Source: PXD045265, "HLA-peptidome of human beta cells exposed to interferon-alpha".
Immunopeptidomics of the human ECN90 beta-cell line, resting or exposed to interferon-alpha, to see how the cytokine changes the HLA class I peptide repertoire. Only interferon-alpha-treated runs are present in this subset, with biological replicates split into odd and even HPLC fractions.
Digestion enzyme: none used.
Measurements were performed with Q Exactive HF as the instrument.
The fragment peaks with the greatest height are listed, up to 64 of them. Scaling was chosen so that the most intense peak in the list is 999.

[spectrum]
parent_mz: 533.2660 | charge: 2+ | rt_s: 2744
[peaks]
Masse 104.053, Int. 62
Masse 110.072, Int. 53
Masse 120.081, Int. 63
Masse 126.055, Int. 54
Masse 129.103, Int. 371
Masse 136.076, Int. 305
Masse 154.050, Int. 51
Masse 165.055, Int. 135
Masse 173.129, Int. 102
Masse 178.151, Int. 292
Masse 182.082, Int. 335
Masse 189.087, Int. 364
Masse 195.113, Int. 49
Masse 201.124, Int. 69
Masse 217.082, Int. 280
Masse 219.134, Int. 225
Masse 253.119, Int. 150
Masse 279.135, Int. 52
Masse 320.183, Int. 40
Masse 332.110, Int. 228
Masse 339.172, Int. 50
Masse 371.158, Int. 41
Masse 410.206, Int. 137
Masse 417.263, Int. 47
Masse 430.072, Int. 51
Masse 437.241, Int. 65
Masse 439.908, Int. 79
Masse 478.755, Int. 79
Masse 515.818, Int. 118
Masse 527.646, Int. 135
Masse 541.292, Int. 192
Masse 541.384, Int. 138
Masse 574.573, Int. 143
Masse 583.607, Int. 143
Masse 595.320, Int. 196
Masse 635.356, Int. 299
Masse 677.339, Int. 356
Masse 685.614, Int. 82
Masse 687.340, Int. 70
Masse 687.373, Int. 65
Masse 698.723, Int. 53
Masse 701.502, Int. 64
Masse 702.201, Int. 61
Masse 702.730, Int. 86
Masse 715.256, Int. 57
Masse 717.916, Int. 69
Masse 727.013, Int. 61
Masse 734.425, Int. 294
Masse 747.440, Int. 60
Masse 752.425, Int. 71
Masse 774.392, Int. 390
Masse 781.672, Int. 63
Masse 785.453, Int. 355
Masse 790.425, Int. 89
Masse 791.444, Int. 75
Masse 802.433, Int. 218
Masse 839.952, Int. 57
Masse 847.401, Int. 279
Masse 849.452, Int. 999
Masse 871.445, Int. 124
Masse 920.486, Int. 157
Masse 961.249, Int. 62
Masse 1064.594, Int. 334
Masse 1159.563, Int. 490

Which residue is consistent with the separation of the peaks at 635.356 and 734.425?
The match is valine (V): gap 99.069, residue mass 99.068.

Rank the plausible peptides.
SEDVM(+15.99)RITV, probability 99%

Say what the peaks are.
849.452 (y7); 189.087 (a2); 785.453 (y7-CH4SO); 635.356 (y5); 734.425 (y6); 217.082 (b2); 847.401 (b7); 332.110 (b3); 219.134 (y2); 201.124 (y2-H2O); 104.053 (immonium M)

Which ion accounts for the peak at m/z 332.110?
m/z 332.110, ion b3, the first 3 residues (SED), charge 1+.

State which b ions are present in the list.
b2, b3 and b7.

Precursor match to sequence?
Error +0.2 ppm vs. calculated m/z 533.2659.

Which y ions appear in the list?
y2, y5, y6 and y7.